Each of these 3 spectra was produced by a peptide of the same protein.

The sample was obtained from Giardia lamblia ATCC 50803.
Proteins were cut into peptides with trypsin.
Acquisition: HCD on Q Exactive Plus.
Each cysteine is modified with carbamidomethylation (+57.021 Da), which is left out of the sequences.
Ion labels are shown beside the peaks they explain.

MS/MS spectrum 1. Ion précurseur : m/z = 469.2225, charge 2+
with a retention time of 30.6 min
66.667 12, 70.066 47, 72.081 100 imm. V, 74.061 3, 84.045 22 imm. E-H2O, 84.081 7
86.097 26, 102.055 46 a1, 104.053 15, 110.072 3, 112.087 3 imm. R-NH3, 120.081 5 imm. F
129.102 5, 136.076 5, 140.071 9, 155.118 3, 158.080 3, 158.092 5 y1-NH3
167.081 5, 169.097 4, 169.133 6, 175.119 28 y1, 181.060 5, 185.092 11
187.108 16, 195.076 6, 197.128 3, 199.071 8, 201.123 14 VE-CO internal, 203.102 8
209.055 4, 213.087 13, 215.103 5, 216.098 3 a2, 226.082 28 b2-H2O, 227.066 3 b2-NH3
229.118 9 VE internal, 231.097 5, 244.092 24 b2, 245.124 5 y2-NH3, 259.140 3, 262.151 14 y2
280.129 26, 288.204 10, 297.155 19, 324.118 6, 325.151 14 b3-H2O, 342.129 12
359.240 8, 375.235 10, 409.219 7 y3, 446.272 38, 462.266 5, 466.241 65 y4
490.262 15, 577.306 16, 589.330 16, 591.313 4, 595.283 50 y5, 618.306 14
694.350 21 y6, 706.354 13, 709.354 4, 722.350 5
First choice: ENVEGFSR - confident
Probably mixed in: KSTTEAPVVDVTR/3 at m/z 468.26, with y3 (375.235); y4 (490.262); y5 (589.330); b6 (618.306)

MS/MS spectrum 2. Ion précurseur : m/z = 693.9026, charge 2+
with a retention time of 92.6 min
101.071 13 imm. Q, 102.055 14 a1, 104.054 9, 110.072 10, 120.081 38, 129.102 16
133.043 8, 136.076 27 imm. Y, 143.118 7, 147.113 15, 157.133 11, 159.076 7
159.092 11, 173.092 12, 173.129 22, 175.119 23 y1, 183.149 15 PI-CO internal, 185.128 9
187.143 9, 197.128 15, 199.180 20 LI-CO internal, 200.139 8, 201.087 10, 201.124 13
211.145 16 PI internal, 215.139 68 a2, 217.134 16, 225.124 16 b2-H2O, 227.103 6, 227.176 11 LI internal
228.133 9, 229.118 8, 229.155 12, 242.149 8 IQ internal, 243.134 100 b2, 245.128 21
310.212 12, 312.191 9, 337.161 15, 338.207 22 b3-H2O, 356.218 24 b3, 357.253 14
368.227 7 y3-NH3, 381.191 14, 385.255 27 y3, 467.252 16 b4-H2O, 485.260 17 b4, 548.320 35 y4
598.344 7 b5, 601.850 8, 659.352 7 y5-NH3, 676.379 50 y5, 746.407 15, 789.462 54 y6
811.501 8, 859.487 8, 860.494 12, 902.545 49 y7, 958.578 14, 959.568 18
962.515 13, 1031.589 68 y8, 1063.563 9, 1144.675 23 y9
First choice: ELIELIQYPIR - confident

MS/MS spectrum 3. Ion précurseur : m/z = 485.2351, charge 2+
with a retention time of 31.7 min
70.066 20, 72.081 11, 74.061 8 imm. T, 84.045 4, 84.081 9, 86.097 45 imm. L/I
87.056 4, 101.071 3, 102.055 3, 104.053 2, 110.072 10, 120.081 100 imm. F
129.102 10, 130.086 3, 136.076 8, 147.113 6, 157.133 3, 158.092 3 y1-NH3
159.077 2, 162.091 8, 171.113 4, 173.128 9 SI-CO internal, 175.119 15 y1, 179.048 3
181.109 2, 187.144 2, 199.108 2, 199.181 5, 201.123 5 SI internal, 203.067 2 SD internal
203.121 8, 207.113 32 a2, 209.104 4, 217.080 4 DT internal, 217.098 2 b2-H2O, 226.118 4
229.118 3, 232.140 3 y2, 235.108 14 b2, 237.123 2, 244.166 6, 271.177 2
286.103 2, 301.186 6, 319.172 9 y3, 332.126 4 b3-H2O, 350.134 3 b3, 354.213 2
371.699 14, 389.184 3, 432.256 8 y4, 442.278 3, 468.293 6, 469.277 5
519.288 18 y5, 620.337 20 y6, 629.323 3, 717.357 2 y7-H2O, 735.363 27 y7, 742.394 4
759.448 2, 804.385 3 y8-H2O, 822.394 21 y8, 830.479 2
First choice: FSDTSISGR - confident

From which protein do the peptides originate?
AAA family ATPase (GL50803_0016867, A8BUY7, Giardia intestinalis).

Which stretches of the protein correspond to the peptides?
ELIELIQYPIR (517-527), ENVEGFSR (731-738), FSDTSISGR (777-785).

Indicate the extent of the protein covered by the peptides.
A total of 28 of 870 residues (3%).